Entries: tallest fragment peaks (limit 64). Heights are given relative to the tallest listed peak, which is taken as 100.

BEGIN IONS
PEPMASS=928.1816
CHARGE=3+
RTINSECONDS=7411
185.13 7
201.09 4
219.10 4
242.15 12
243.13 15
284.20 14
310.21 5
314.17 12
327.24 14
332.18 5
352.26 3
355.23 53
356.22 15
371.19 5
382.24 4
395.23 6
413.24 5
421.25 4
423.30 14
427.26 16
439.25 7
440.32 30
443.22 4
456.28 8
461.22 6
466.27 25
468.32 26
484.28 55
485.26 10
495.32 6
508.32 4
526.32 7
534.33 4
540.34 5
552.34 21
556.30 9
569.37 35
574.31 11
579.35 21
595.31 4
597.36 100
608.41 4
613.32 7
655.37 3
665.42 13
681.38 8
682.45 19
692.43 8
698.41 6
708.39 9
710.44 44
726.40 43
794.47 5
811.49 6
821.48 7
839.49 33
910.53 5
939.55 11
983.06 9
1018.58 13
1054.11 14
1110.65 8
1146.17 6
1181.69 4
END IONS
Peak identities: 939.55 is y17++ | 983.06 is y18++ | 1018.58 is y19++ | 1054.11 is y20++ | 1110.65 is y21++ | 1146.17 is y22++ | 1181.69 is y23++
Suggested sequence: TM(+15.99)ATAALAASPAPVSNLQVQVLTSLRR [highly likely, 90%]
Modified residues: oxidation on M2
Calculated mass: 2781.5171 Da
Mass error: +2.1 ppm
Share of listed intensity explained: 7%
Backbone bonds with an ion: 7 of 26
Precursor neutral mass: 2781.523 Da

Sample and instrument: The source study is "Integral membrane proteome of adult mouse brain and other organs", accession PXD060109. The biological material was derived from Mus musculus. Experimental condition: genotype: wild type; material: skeletal muscle; extract: integral membrane fraction (carbonate-extracted); time: adult. Enzymatic digestion was performed using trypsin.